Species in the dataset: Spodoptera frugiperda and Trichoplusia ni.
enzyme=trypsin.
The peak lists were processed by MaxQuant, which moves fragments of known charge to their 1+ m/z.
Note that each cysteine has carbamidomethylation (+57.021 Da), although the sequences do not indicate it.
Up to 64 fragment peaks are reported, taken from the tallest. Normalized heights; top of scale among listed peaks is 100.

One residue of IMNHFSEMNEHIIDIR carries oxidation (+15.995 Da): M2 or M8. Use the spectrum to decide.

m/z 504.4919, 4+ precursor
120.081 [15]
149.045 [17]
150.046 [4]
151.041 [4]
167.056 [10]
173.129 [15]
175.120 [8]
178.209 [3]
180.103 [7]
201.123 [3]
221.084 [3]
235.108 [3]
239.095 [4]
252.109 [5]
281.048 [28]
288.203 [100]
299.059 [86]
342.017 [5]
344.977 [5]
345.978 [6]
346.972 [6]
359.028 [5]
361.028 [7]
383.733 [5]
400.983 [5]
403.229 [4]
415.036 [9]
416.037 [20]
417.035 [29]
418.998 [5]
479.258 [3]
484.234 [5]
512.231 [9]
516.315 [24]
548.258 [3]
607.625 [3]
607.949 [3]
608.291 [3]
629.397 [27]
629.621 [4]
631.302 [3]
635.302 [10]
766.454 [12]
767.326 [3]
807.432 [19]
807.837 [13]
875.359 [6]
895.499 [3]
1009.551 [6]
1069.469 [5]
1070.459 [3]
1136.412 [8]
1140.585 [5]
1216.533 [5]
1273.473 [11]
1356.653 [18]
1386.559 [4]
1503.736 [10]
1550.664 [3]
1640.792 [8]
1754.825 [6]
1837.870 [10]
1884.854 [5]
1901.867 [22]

The site is M2, that is, IM(ox)NHFSEMNEHIIDIR. The site that agrees with b4 at 512.231, y11 at 1356.653 and y12 at 1503.736 is M2 and not M8.

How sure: 99%
Peak identities:
Imm-F: 120.081
y1: 175.120
int(FS): 235.108
int(NH): 252.109
y2: 288.203
y6 2+: 383.733
y3: 403.229
a4: 484.234
b4: 512.231
y4: 516.315
y5: 629.397
y6: 766.454
b7: 875.359
y7: 895.499
y8: 1009.551
y9: 1140.585
y11: 1356.653
b11: 1386.559
y12: 1503.736
y13: 1640.792
y14: 1754.825
y15-CH4SO: 1837.870
y15-NH3: 1884.854
y15: 1901.867